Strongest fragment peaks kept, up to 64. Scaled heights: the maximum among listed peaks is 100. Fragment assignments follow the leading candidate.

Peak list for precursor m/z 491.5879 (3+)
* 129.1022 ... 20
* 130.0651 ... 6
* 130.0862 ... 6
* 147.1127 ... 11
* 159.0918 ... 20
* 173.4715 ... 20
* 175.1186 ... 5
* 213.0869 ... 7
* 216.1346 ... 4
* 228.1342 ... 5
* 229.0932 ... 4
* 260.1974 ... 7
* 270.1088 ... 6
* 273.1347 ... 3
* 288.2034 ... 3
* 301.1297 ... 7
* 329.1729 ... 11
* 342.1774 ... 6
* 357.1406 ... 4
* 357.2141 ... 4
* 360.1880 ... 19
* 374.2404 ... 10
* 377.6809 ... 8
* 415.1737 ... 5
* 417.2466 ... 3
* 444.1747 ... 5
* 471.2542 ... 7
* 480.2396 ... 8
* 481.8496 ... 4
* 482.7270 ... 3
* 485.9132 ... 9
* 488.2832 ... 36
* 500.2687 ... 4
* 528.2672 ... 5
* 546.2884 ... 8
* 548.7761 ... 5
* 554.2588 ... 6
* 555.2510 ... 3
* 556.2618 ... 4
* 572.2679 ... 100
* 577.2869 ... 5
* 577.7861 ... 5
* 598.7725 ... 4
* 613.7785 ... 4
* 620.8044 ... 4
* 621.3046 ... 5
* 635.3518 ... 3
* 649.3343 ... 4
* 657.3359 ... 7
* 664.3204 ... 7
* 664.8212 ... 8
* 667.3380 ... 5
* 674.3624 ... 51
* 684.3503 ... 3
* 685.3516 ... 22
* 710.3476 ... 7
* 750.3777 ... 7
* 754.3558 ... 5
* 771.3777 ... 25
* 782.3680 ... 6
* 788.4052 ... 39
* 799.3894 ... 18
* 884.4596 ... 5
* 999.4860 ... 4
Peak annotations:
m/z 129.1022: y1-H2O
m/z 130.0862: y1-NH3
m/z 147.1127: y1
m/z 159.0918: Imm-W
m/z 213.0869: internal PD
m/z 216.1346: b2
m/z 228.1342: internal LN
m/z 229.0932: internal NN
m/z 260.1974: y2
m/z 270.1088: internal GPD
m/z 273.1347: internal NW-CO
m/z 301.1297: internal NW
m/z 329.1729: y5-NH3++
m/z 342.1774: b4-H2O
m/z 357.1406: internal SGPD
m/z 357.2141: y3-NH3
m/z 360.1880: b4
m/z 374.2404: y3
m/z 415.1737: internal NWN
m/z 471.2542: y4-NH3
m/z 485.9132: p-NH3+++
m/z 488.2832: y4
m/z 548.7761: y9-NH3++
m/z 554.2588: b6-H2O
m/z 572.2679: b6
m/z 577.2869: y10-NH3++
m/z 577.7861: y10-NH3++ isotope
m/z 598.7725: b11-NH3++
m/z 620.8044: y11-NH3++
m/z 621.3046: y11-NH3++ isotope
m/z 657.3359: y5-NH3
m/z 664.3204: y12-NH3++
m/z 664.8212: y12-NH3++ isotope
m/z 667.3380: b7-H2O
m/z 674.3624: y5
m/z 685.3516: b7
m/z 771.3777: y6-NH3
m/z 782.3680: b8-NH3
m/z 788.4052: y6
m/z 799.3894: b8
m/z 884.4596: y7-NH3
m/z 999.4860: y8-NH3
Candidates:
- KSSGPDLNWNNLK - confident
Mods: none

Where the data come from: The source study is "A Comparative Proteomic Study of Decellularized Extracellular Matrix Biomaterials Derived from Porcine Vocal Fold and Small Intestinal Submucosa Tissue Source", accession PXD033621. The sample derives from Sus scrofa. Sample details: material: vocal fold; treatment: native (not decellularized). The proteins had been digested by trypsin. Instrument for these spectra: Orbitrap Fusion.